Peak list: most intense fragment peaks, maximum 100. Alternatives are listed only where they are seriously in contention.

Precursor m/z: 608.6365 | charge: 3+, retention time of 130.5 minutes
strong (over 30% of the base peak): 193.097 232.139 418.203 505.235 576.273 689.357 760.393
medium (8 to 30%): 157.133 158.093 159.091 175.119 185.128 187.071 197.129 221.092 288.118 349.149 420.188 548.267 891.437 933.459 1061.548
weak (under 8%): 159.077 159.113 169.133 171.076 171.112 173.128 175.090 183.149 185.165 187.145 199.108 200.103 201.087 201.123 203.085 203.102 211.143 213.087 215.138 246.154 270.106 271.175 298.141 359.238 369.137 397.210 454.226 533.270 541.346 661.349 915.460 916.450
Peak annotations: 175.119 -> y1 +R, 232.139 -> y2 +G, 418.203 -> y4 +GE, 505.235 -> y5 +S, 576.273 -> y6 +A, 689.357 -> y7 +L, 760.393 -> y8 +A, 891.437 -> y9 +M, 1061.548 -> y11 +GL, 221.092 -> b2 +GY, 349.149 -> b3 +Q, 420.188 -> b4 +A, 533.270 -> b5 +L, 933.459 -> b9, 158.093 -> y1-NH3, 203.085 -> b2-H2O, 915.460 -> b9-H2O, 916.450 -> b9-NH3, 193.097 -> a2, 157.133 -> internal-AL-CO, 159.077 -> internal-AS, 171.112 -> internal-GL, 185.128 -> internal-AL, 187.071 -> internal-EG, 187.145 -> internal-LT-CO, 197.129 -> internal-LT-H2O, 200.103 -> internal-QA, 215.138 -> internal-LT, 270.106 -> internal-TEG-H2O, 288.118 -> internal-TEG
Potential peptides:
- GYQALTEGLMALASGEGR (99%)
PTMs: none | Taxon: Ruegeria pomeroyi | Residues the ladder does not order: G1-Y2, T6-E7, G8-L9, G15-E16

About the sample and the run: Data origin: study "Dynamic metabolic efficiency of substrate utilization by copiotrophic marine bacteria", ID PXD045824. Species in the dataset: Alteromonas macleodii and Ruegeria pomeroyi DSS-3. The digest was prepared with trypsin. The mass spectrometer was Orbitrap Fusion.